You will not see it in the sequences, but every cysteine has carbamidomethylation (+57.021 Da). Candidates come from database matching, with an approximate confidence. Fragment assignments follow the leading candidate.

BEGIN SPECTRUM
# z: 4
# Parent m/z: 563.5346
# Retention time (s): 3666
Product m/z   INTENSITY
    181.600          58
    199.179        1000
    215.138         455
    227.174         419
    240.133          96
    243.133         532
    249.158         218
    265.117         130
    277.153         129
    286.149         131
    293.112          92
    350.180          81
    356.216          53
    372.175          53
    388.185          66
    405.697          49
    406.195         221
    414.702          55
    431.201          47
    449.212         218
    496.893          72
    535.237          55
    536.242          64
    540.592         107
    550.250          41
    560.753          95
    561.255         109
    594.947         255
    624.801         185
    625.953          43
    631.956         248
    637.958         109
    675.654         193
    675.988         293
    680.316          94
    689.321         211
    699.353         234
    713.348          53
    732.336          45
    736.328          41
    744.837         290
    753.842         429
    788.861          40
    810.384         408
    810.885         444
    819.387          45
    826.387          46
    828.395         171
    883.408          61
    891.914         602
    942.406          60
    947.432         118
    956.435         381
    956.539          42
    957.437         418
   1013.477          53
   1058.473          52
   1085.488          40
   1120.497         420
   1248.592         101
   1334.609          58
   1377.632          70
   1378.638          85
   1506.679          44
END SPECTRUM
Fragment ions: 199.18: a2+ | 215.14: LE-CO internal | 227.17: b2+ | 243.13: LE internal | 249.16: YL-CO internal | 265.12: EY-CO internal | 277.15: YL internal | 286.15: y2+ | 293.11: EY internal | 350.18: y5++ | 356.22: LLE internal | 372.18: LEE internal | 388.19: LYE[Dehydrated] internal | 405.70: y6-H2O++ | 406.20: LEY internal | 414.70: y6++ | 431.20: y3-H2O+ | 449.21: y3+ | 535.24: EYLE internal | 540.59: y12+++ | 550.25: EEKY internal | 560.75: y8++ | 561.26: y8++ isotope | 594.95: y13+++ | 624.80: y9++ | 637.96: y14+++ | 675.65: y15+++ | 675.99: y15+++ isotope | 680.32: y10-H2O++ | 689.32: y10++ | 699.35: y5+ | 713.35: y16+++ | 744.84: y11-H2O++ | 753.84: y11++ | 810.38: y12++ | 810.89: y12++ isotope | 828.40: y6+ | 883.41: y13-NH3++ | 891.91: y13++ | 947.43: y14-H2O++ | 956.44: y14++ | 957.44: y7+ | 1120.50: y8+ | 1248.59: y9+ | 1377.63: y10+ | 1378.64: y10+ isotope | 1506.68: y11+
Ranking:
#1 LLLEYLEEKYEEHLYE[Dehydrated]R (prob. 90%)
PTMs: dehydration on E16 | Chemical formula: C105H155N23O32 | Intensity explained: 90% | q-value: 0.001 | Source protein: Glutathione S-transferase class-mu 26 kDa isozyme (P08515)

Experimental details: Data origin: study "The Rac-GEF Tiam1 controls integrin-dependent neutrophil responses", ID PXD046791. The sample is from Mus musculus. The study asks how the Rac-GEF Tiam1 controls neutrophil adhesion, migration and effector responses. Proteins binding nucleotide-free GST-Rac1-G15A were pulled down from fMLP-stimulated wild type and Tiam1 knockout mouse neutrophils and identified by mass spectrometry. Experimental condition: material: neutrophils; treatment: fMLP; bait GST-Rac1-G15A; extract: GST-Rac1-G15A pull-down, high-pH reversed-phase fractions. Peptides were generated by digestion with trypsin. Fragmentation by HCD; spectra measured on Orbitrap Fusion Lumos.